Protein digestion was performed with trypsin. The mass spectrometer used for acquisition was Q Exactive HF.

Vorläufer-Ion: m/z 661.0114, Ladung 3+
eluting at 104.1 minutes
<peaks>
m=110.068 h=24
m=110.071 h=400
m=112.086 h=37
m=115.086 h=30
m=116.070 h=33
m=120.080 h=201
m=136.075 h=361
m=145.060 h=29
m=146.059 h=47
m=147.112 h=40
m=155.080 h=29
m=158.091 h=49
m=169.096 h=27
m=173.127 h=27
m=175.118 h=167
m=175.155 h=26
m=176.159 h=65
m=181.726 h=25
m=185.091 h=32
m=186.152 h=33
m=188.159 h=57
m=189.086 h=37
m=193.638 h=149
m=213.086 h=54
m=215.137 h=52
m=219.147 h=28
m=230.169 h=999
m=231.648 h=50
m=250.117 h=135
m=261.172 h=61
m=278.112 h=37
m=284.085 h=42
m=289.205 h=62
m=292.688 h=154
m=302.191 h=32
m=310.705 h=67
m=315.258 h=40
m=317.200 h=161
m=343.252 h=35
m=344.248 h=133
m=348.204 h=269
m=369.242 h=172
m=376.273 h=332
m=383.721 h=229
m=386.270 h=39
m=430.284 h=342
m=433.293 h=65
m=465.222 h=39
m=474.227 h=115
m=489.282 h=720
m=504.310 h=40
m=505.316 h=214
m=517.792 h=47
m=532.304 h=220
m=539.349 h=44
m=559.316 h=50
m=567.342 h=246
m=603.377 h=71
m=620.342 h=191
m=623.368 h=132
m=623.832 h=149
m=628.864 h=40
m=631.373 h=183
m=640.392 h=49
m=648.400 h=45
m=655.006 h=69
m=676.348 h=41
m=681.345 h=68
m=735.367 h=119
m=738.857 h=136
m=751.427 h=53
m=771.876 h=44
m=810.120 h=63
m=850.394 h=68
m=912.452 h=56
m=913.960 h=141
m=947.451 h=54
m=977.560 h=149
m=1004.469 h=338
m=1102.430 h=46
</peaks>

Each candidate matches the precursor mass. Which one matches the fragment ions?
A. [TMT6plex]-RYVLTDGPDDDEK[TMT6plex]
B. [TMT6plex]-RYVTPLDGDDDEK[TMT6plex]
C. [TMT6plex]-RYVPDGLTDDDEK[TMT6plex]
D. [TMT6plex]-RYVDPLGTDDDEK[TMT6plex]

Candidate A, [TMT6plex]-RYVLTDGPDDDEK[TMT6plex]. Matches (b and y ions) = 17 for A, 11 for B, 11 for C and 11 for D.

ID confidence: very strong
Fragment assignments: 376.273: y1; 505.316: y2; 620.342: y3; 735.367: y4; 850.394: y5; 947.451: y6; 474.227: y6++; 1004.469: y7; 386.270: b1; 193.638: b1++; 648.400: b3; 977.560: b6; 489.282: b6++; 517.792: b7++; 623.832: b9++; 681.345: b10++; 738.857: b11++; 465.222: y6-H2O++; 532.304: b2-NH3; 631.373: b3-NH3; 655.006: precursor-H2O+++; 112.086: immonium R-NH3; 136.075: immonium Y; 230.169: intact tag